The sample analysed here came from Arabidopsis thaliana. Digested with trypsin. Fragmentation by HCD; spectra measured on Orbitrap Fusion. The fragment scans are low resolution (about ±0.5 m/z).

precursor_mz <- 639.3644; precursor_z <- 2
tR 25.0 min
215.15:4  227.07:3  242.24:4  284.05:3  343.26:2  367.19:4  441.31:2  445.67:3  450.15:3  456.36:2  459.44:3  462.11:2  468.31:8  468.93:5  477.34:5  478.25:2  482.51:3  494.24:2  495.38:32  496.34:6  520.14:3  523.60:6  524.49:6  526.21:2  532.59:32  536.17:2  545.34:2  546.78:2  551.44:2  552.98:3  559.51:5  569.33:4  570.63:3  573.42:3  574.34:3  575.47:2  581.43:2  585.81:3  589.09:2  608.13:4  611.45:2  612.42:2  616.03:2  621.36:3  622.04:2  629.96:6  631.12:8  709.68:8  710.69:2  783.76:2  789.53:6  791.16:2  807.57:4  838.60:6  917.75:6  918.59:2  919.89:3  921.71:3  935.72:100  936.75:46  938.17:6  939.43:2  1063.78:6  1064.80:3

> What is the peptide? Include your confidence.
TLKPETLPGGHK [0.99]

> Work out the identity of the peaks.
215.15 b2
343.26 b3
477.34 y5-H2O
478.25 y5-H2O isotope
495.38 y5
496.34 y5 isotope
532.59 y10++
551.44 b5-H2O
569.33 b5
709.68 y7
710.69 y7 isotope
838.60 y8
935.72 y9
936.75 y9 isotope
1063.78 y10
1064.80 y10 isotope

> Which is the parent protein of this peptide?
Cytochrome P450 97B3, chloroplastic (CYP97B3, O23365), residues 430 to 441 (not unique: other genes encoding it, 2).